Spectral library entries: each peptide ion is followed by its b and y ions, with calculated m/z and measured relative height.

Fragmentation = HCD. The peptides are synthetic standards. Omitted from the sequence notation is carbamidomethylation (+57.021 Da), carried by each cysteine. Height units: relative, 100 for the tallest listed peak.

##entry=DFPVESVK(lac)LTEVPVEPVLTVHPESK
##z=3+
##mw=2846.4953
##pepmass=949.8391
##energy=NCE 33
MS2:
147.113  14 "y1+"
234.145  13 "y2+"
263.103  14 "b2+"
360.155  17 "b3+"
455.753  7 "y8++"
459.224  9 "b4+"
460.240  33 "y4+"
553.814  10 "y10++"
597.299  33 "y5+"
716.396  20 "y13++"
797.415  19 "y7+"
910.499  33 "y8+"
974.483  9 "b8+"
1087.567  11 "b9+"
1106.620  100 "y10+"
1235.663  20 "y11+"
1334.731  12 "y12+"
1431.784  85 "y13+"
//

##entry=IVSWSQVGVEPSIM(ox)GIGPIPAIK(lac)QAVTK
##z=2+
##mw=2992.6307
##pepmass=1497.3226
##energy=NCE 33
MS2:
213.160  8 "b2+"
248.160  8 "y2+"
300.192  10 "b3+"
418.266  8 "y4+"
546.325  9 "y5+"
701.362  14 "b6+"
746.441  25 "y6+"
800.430  7 "b7+"
857.452  5 "b8+"
859.525  5 "y7+"
955.045  5 "y18++"
1027.615  100 "y9+"
1237.751  16 "y11+"
1294.773  60 "y12+"
1407.857  6 "y13+"
1464.878  12 "y14+"
1611.914  8 "y15+"
1909.083  23 "y18+"
//

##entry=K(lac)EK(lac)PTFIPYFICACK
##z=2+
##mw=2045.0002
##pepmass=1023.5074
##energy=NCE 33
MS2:
147.113  95 "y1+"
330.166  100 "b2+"
378.181  23 "y3+"
530.282  66 "b3+"
//

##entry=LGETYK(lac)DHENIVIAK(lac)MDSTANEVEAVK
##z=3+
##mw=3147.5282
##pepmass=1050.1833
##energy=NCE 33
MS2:
147.113  46 "y1+"
246.181  11 "y2+"
300.155  28 "b3+"
317.218  20 "y3+"
446.261  42 "y4+"
545.329  19 "y5+"
630.281  33 "b10++"
674.372  9 "y6+"
686.823  43 "b11++"
788.415  28 "y7+"
859.452  47 "y8+"
960.500  26 "y9+"
1016.468  14 "b8+"
1047.532  51 "y10+"
1145.511  23 "b9+"
1162.559  100 "y11+"
1259.554  76 "b10+"
1293.599  73 "y12+"
1372.638  62 "b11+"
1471.706  70 "b12+"
1493.715  25 "y13+"
1564.752  30 "y14+"
1584.790  31 "b13+"
1655.828  30 "b14+"
//